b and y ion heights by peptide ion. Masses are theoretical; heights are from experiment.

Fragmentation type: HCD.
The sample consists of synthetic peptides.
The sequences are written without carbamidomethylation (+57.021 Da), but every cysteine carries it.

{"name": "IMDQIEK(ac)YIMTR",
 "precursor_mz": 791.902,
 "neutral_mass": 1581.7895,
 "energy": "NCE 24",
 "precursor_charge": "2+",
 "peakList": {"175.119": [8, "y1"],"245.132": [23, "b2"],"276.167": [20, "y2"],"360.159": [12, "b3"],"407.207": [49, "y3"],"488.217": [31, "b4"],"520.291": [26, "y4"],"548.297": [3, "y8^2+"],"601.301": [21, "b5"],"612.326": [7, "y9^2+"],"669.840": [17, "y10^2+"],"683.354": [38, "y5"],"730.344": [7, "b6"],"735.360": [13, "y11^2+"],"853.460": [32, "y6"],"900.450": [10, "b7"],"982.503": [100, "y7"],"1063.513": [17, "b8"],"1095.587": [42, "y8"],"1176.597": [13, "b9"],"1223.645": [12, "y9"],"1307.637": [4, "b10"],"1338.672": [55, "y10"],"1408.685": [1, "b11"],"1469.713": [5, "y11"]}}

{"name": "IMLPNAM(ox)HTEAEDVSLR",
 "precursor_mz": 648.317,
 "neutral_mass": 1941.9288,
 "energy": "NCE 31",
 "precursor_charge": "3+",
 "peakList": {"175.119": [10, "y1"],"245.132": [60, "b2"],"358.216": [5, "b3"],"375.235": [6, "y3"],"474.303": [14, "y4"],"578.783": [7, "y10^2+"],"589.330": [5, "y5"],"652.301": [5, "y11^2+"],"687.820": [10, "y12^2+"],"744.841": [14, "y13^2+"],"784.858": [9, "b14^2+"],"789.410": [8, "y7"],"793.367": [100, "y14^2+"],"849.909": [30, "y15^2+"],"915.430": [8, "y16^2+"],"918.453": [12, "y8"],"1019.500": [14, "y9"],"1156.559": [17, "y10"]}}

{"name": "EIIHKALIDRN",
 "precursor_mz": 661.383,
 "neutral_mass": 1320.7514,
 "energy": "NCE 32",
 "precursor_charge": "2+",
 "peakList": {"133.061": [3, "y1"],"243.134": [32, "b2"],"289.162": [21, "y2"],"356.218": [3, "b3"],"404.189": [11, "y3"],"415.248": [8, "y7^2+"],"483.778": [93, "y8^2+"],"493.277": [21, "b4"],"517.273": [16, "y4"],"540.320": [38, "y9^2+"],"595.356": [18, "b10^2+"],"596.862": [6, "y10^2+"],"621.372": [16, "b5"],"630.357": [27, "y5"],"692.409": [10, "b6"],"701.394": [100, "y6"],"805.493": [4, "b7"],"829.489": [83, "y7"],"918.577": [1, "b8"],"966.548": [48, "y8"],"1033.604": [5, "b9"],"1079.632": [10, "y9"]}}

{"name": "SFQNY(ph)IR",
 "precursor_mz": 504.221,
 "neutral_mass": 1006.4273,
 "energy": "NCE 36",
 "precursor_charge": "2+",
 "peakList": {"175.119": [44, "y1"],"235.108": [17, "b2"],"288.203": [21, "y2"],"363.166": [1, "b3"],"531.233": [33, "y3"],"645.276": [100, "y4"],"773.334": [4, "y5"],"920.403": [1, "y6"]}}

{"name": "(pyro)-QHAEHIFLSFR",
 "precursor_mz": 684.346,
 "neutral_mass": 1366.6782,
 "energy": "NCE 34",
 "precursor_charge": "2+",
 "peakList": {"175.119": [21, "y1"],"249.098": [85, "b2"],"320.135": [66, "b3"],"322.187": [7, "y2"],"409.219": [27, "y3"],"423.698": [1, "b7^2+"],"449.178": [56, "b4"],"460.261": [13, "y7^2+"],"522.303": [24, "y4"],"524.782": [3, "y8^2+"],"560.301": [8, "y9^2+"],"586.237": [66, "b5"],"628.830": [3, "y10^2+"],"669.372": [100, "y5"],"699.321": [23, "b6"],"782.456": [68, "y6"],"846.389": [11, "b7"],"919.515": [59, "y7"],"959.473": [4, "b8"],"1046.505": [1, "b9"],"1048.557": [24, "y8"],"1119.595": [20, "y9"]}}

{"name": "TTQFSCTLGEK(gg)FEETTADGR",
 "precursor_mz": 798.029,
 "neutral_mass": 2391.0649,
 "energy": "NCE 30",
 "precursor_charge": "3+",
 "peakList": {"203.103": [34, "b2"],"232.140": [60, "y2"],"331.161": [16, "b3"],"347.167": [20, "y3"],"418.204": [23, "y4"],"478.230": [11, "b4"],"519.252": [49, "y5"],"620.300": [65, "y6"],"634.299": [24, "y10^2+"],"698.821": [7, "y11^2+"],"727.331": [28, "y12^2+"],"749.342": [82, "y7"],"783.873": [25, "y13^2+"],"834.397": [20, "y14^2+"],"878.385": [82, "y8"],"914.413": [21, "y15^2+"],"957.929": [44, "y16^2+"],"1023.460": [5, "b17^2+"],"1025.453": [100, "y9"],"1031.463": [50, "y17^2+"],"1095.492": [13, "y18^2+"],"1267.591": [21, "y10"],"1396.634": [9, "y11"],"1453.655": [43, "y12"],"1566.739": [7, "y13"]}}